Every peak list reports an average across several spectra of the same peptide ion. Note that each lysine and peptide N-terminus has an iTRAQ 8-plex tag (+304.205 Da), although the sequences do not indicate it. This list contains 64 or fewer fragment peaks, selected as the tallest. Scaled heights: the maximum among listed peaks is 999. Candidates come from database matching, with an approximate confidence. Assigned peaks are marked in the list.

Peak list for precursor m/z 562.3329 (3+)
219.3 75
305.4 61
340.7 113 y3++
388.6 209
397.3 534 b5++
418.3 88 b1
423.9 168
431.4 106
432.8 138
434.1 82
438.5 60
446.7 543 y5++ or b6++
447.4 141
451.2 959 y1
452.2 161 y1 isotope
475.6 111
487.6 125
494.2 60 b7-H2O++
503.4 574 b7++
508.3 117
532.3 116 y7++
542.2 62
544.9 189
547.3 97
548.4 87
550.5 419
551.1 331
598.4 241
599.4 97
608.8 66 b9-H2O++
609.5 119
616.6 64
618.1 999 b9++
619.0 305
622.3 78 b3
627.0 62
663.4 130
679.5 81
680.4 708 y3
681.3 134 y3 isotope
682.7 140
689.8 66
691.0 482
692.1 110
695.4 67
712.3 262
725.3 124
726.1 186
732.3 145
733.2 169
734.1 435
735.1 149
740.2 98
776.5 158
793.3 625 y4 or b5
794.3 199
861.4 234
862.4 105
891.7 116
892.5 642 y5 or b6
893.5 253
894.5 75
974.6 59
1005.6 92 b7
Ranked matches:
1. LGFNGVLNDK - near certain, 99%
Mods: only the fixed ones; Matched intensity: 47%; Protein: Aminopeptidase M1 (APM1, Q8VZH2); Species: Arabidopsis thaliana; Stretches of unproven order: G2-F3, N4-G5, V6-L7, N8-D9

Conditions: The origin of the sample is Arabidopsis thaliana. Precursors were fragmented using CID. Fragments were measured at unit resolution, so match them within 0.5 m/z.